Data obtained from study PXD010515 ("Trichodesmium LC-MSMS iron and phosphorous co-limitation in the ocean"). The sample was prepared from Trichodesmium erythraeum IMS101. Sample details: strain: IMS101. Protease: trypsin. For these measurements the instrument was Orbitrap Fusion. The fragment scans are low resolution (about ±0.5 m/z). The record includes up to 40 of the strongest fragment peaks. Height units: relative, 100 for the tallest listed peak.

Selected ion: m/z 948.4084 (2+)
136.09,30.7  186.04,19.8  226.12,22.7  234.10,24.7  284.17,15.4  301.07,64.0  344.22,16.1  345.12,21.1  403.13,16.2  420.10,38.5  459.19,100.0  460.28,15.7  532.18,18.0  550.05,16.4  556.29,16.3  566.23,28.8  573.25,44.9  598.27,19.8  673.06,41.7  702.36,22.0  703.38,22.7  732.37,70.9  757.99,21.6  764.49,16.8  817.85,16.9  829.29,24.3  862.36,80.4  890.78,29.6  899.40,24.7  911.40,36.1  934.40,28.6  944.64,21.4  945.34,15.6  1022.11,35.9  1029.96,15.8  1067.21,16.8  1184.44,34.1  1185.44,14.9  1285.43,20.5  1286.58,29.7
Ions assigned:
Y immonium	136.09
b2	186.04
y2	234.10
b3-17	284.17
b3	301.07
y3-18	344.22
y3-17	345.12
a4	420.10
y4	459.19
y4 M+1	460.28
y5-17	556.29
y5	573.25
y6	702.36
y8	934.40
b8-17	945.34
y10	1184.44
y10 M+1	1185.44
y11	1285.43
Putative peptide: GQDFYTSYMTENPQSK - 99%
Theoretical neutral mass: 1894.8043 Da | Precursor error: -1.1 ppm | Organism: Trichodesmium erythraeum | Measured neutral mass: 1894.802 Da | Order taken from the database: G1-Q2, F4-Y5, S7-Y8, M9-T10, P13-Q14, S15-K16